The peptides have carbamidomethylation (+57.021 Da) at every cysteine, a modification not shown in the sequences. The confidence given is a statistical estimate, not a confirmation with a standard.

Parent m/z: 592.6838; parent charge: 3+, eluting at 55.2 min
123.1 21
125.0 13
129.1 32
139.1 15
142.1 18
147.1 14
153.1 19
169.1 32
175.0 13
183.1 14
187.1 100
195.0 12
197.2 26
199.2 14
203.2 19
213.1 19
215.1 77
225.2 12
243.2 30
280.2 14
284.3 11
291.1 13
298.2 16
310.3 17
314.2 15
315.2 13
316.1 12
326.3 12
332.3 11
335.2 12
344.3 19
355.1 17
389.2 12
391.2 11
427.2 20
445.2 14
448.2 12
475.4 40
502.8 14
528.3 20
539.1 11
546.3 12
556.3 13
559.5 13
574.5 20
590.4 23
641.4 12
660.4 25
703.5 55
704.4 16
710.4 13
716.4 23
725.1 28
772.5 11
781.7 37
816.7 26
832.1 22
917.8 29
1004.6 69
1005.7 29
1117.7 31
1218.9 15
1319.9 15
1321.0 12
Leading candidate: LTLETTLSTIIDSLKK [confident]
Modified residues: none; Intensity explained: 56%; Bond coverage: 12 of 15; Measured neutral mass: 1775.030 Da; Order not shown by the fragments: S8-T9, S13-K15
Interpreted peaks:
129.1  y(1)-18
147.1  y(1)
187.1  a(2)
197.2  b(2)-18
215.1  b(2)
310.3  b(3)-18
475.4  y(4)
502.8  y(9)^2
528.3  b(10)-18^2
559.5  y(10)^2
590.4  y(5)
641.4  b(6)-18
660.4  y(12)^2
703.5  y(6)
704.4  y(6) iso1
725.1  y(13)^2
772.5  b(7) or y(14)-18^2
781.7  y(14)^2
816.7  y(7)
832.1  y(15)^2
1004.6  y(9)
1005.7  y(9) iso1
1117.7  y(10)
1218.9  y(11)
1319.9  y(12)
1321.0  y(12) iso1

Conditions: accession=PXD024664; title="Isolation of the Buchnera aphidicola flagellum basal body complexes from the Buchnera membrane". The sample originates from Buchnera aphidicola str. APS (Acyrthosiphon pisum). Sample details: strain: APS (symbiont of Acyrthosiphon pisum); material: Buchnera cells isolated from pea aphids; host: Acyrthosiphon pisum line LSR1, 4th instar. Protease used: trypsin. Spectra from Orbitrap Fusion. Fragment tolerance: 0.5 m/z.